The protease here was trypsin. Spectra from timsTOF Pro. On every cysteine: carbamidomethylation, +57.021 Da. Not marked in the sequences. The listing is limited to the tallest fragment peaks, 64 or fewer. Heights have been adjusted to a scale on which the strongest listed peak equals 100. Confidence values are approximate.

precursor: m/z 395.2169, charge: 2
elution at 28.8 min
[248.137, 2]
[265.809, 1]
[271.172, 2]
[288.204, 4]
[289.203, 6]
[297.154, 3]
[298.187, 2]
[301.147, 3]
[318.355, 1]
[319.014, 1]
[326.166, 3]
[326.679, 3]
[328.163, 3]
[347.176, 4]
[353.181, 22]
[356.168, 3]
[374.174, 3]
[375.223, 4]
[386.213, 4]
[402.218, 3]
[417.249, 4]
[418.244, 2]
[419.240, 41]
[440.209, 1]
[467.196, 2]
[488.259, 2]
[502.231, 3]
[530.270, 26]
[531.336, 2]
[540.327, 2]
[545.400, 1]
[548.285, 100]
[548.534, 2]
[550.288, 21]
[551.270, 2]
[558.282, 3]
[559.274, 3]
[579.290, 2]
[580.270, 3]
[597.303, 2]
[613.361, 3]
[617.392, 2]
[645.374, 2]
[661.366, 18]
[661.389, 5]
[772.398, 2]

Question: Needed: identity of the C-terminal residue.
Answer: It is arginine (R).

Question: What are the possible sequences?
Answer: GAIEMIR
Estimated confidence: 95%

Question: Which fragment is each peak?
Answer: y2+ (288.204), y3+ (419.240), y4+ (548.285), y5+ (661.366), b5+ (502.231), y2-NH3+ (271.172), y3-NH3+ (402.218), y4-H2O+ (530.270), b4-H2O+ (353.181), b6-H2O+ (597.303), prec-H2O++ (386.213), int IEM (374.174)

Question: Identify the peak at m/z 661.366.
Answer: For m/z 661.366, the assignment is y5+: the last 5 residues (IEMIR), charge 1+.

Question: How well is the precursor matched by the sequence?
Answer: Theoretical m/z 395.2180; mass error -2.8 ppm.

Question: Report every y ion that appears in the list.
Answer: y2, y3, y4 and y5.